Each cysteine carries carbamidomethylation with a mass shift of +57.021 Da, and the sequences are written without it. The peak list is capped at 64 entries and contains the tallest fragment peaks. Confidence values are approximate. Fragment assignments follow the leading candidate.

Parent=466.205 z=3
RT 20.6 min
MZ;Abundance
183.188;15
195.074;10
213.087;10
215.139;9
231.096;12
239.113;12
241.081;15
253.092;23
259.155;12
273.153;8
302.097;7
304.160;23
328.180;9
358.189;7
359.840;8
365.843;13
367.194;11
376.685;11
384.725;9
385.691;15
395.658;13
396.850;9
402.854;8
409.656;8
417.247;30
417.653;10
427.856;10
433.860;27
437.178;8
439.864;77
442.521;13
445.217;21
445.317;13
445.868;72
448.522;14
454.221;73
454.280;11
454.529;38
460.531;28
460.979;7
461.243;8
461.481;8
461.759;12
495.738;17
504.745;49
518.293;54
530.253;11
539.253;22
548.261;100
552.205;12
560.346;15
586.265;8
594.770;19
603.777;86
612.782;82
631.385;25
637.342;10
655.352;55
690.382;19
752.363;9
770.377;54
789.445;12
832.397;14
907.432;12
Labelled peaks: 304.160 y2+ +ER, 417.247 y3+ +I, 518.293 y4+ +T, 655.352 y5+ +H, 328.180 y5++, 770.377 y6+ +D, 385.691 y6++, 907.432 y7+ +H, 454.221 y7++, 504.745 y8++ +T, 548.261 y9++ +S, 365.843 y9+++, 612.782 y10++ +E, 302.097 b2+ +[+43.0058]-EE, 637.342 y5-H2O+, 752.363 y6-H2O+, 376.685 y6-H2O++, 445.217 y7-H2O++, 495.738 y8-H2O++, 539.253 y9-H2O++, 603.777 y10-H2O++, 460.531 precursor-NH3+++, 215.139 internal-TI, 239.113 internal-TH, 253.092 internal-HD
Hits:
#1 [+43.0058]-EESTHDHTIER	99%
Mods: carbamylation on the N-terminus
Molecular formula: C55H85N19O24
Explained intensity: 57%
Protein: RNA-binding protein 6 (RBM6, P78332)
Position in protein: 314-324

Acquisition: Taxonomy: Homo sapiens. Experimental condition: strain: BT-474; material: cultured breast cancer cells; extract: full proteome, hydrophilic strong anion exchange fractionation; fraction: 18. Cleaved with trypsin. Peptides were fragmented with HCD.